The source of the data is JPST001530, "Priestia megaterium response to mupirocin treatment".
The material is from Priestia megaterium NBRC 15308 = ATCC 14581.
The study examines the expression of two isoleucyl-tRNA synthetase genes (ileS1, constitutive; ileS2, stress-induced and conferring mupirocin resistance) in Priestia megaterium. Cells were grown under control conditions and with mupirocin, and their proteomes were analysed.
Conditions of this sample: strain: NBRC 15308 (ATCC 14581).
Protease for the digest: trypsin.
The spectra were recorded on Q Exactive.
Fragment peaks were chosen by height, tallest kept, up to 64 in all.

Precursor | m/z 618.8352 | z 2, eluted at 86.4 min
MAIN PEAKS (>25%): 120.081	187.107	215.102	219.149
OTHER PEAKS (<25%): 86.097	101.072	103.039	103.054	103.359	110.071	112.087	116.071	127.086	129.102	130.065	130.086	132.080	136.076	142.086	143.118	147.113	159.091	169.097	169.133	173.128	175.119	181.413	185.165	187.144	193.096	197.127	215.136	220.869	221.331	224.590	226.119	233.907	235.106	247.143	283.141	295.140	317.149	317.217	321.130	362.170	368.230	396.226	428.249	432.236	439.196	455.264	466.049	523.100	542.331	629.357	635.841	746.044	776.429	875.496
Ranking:
  DVFVFSPQGIK (confidence 0.99)
Mods: none
Molecular formula: C59H89N13O16
Calculated mass: 1235.6550 Da
Error: +0.7 ppm
Share of listed intensity explained: 76%
Protein match: Sucrose-6-phosphate hydrolase (BG04_775, A0A0B6AKM6)
Protein's organism: Priestia megaterium
Measured neutral mass: 1235.656 Da
Order not shown by the fragments: D1-V2, P7-Q8, G9-I10
Annotated peaks:
imm L/I	86.097
imm Q	101.072
imm F	120.081
y1-H2O	129.102
y1-NH3	130.086
y1	147.113
a2	187.107
b2	215.102
int. VF-CO	219.149
int. PQ	226.119
int. FS	235.106
int. VF	247.143
int. PQG	283.141
y3	317.217
b3	362.170
int. PQGI	396.226
y4-NH3	428.249
y5	542.331
y6	629.357
y7	776.429
y8	875.496